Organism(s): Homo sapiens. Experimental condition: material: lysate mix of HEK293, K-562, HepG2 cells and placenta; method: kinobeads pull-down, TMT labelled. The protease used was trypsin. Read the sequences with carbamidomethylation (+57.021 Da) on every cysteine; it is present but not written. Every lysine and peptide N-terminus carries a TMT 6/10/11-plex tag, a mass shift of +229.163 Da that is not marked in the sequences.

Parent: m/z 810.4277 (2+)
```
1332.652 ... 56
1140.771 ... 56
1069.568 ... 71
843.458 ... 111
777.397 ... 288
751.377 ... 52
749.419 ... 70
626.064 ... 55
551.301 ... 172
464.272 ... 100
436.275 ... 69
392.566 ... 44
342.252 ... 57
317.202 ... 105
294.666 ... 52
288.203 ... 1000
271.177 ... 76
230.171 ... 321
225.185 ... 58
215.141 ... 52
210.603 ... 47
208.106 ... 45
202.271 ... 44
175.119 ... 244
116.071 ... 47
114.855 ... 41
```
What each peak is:
  175.119 y1
  288.203 y2
  843.458 y7
  317.202 b1
  464.272 b2
  551.301 b3
  777.397 b5
  1332.652 b10
  271.177 y2-17
  436.275 a2
  215.141 TL internal
  230.171 intact tag
Best hit: SFSPEPTLEDIR, confident, 99%
Mods: only the fixed ones
Formula: C69[13C]4H115N16[15N]O24
Intensity explained: 78%
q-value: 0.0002
Protein match: dCTP pyrophosphatase 1 (DCTPP1, Q9H773)
Protein positions: 24-35
Neutral mass: 1618.841 Da
Specificity: one end was not made by the enzyme
Order not shown by the fragments: P4-E5, P6-D10